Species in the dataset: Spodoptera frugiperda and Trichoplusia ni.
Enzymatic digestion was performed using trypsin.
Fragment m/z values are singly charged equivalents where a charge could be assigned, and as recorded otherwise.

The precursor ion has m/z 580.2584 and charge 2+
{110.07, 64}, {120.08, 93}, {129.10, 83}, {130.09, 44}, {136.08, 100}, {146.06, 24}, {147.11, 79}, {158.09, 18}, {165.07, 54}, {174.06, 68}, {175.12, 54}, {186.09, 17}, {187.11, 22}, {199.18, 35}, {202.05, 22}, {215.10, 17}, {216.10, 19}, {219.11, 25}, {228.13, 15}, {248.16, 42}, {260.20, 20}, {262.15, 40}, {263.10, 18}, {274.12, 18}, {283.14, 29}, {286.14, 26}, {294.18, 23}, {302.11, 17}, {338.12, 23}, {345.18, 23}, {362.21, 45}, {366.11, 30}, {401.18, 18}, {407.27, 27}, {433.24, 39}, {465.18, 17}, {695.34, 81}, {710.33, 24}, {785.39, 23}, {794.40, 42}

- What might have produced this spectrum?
  M[Oxidation]W[Dioxidation]VDFANTK
Posterior probability: 90%

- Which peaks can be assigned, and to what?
  120.08 (imm F), 129.10 (y(1)-H2O), 130.09 (y(1)-NH3), 147.11 (y(1)), 248.16 (y(2)), 302.11 (b(2)-CH4SO), 338.12 (a(2)), 345.18 (y(3)-NH3), 362.21 (y(3)), 366.11 (b(2)), 401.18 (b(3)-CH4SO), 433.24 (y(4)), 465.18 (b(3)), 695.34 (y(6)), 794.40 (y(7))